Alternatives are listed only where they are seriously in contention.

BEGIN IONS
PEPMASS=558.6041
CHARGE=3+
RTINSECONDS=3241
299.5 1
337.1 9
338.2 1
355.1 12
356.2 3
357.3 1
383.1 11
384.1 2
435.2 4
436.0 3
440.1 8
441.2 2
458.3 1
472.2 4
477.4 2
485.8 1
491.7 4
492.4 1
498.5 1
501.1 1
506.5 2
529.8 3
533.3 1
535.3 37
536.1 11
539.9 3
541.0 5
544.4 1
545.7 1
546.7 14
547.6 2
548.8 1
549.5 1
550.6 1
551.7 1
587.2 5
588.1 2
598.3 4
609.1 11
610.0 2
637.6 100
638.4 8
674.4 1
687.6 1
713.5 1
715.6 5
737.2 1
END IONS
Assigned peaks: 598.3: y4; 435.2: y6++; 491.7: y7++; 535.3: y8++; 609.1: y9++; 637.6: y10++; 715.6: y12++; 383.1: b4-H2O; 440.1: b5-H2O; 529.8: b10-H2O++; 384.1: b4-H2O 13C; 441.2: b5-H2O 13C
Interpretation: EDGVGFSIRDPYYR, very strong, 99%
Chemical formula: C75H108N20O24; Monoisotopic mass: 1672.7845 Da; Mass error: +3.5 ppm; Backbone bonds with an ion: 7 of 13; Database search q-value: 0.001; Measured neutral mass: 1672.790 Da

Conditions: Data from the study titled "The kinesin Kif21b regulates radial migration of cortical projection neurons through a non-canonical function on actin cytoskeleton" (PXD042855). Organism(s): Mus musculus. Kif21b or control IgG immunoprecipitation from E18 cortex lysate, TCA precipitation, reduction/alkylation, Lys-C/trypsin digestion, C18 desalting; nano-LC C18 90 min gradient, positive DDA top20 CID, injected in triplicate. The sample: material: brain cortex; time: embryonic day 18. Protease: trypsin. Fragmentation was carried out by CID, with Orbitrap Exploris 480 as the instrument. Fragment tolerance: 0.5 m/z.